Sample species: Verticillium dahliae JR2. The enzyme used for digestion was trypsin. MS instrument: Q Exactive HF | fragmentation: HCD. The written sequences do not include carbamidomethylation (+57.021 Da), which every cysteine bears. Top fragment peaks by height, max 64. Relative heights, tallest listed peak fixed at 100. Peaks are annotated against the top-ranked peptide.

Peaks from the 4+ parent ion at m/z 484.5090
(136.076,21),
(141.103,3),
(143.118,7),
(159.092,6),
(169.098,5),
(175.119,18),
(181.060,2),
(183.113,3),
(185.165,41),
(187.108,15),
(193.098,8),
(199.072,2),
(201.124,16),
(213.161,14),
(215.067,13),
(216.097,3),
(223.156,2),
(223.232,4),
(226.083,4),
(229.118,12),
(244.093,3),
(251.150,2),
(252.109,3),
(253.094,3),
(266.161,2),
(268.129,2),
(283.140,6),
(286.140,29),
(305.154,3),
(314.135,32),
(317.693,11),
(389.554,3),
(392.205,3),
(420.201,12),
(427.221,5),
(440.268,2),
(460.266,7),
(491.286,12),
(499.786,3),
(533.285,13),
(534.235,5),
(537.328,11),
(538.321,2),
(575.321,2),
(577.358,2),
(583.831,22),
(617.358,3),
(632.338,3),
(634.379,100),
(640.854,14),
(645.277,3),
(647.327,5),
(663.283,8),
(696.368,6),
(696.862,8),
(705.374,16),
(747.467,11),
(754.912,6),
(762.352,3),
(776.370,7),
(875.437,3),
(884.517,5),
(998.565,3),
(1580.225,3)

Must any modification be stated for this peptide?
Yes. On the peptide: acetylation on the N-terminus.

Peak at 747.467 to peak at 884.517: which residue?
A difference of 137.050 is observed; it matches histidine (H), residue mass 137.059.

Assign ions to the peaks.
175.119 y1+, 537.328 y4+, 634.379 y5+, 317.693 y5++, 747.467 y6+, 884.517 y7+, 998.565 y8+, 499.786 y8++, 583.831 y10++, 389.554 y10+++, 640.854 y11++, 705.374 y12++, 754.912 y13++, 215.067 b2+, 314.135 b3+, 427.221 b4+, 617.358 y5-NH3+, 575.321 y10-NH3++, 632.338 y11-NH3++, 696.368 y12-H2O++, 696.862 y12-NH3++, 286.140 a3+, 141.103 int. PA-CO, 169.098 int. PA, 185.165 int. VL-CO, 201.124 int. VE-CO, 213.161 int. VL, 216.097 int. EN-CO, 223.156 int. HI-CO, 226.083 int. EN-H2O, 229.118 int. VE, 244.093 int. EN, 251.150 int. HI, 252.109 int. NH, 266.161 int. HK, 283.140 int. NPA, 420.201 int. PANH, 460.266 int. PPHK, 533.285 int. PANHI

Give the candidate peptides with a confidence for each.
{"(+42.01)-GDVLVENPANHIPPHKR": "99%"}

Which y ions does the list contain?
y1, y4, y5, y6, y7, y8, y10, y11, y12 and y13.

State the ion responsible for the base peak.
m/z 634.379 = y5+; the last 5 residues (PPHKR), charge 1+.

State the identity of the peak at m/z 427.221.
The signal at m/z 427.221 corresponds to b4+, namely the first 4 residues (GDVL), charge 1+.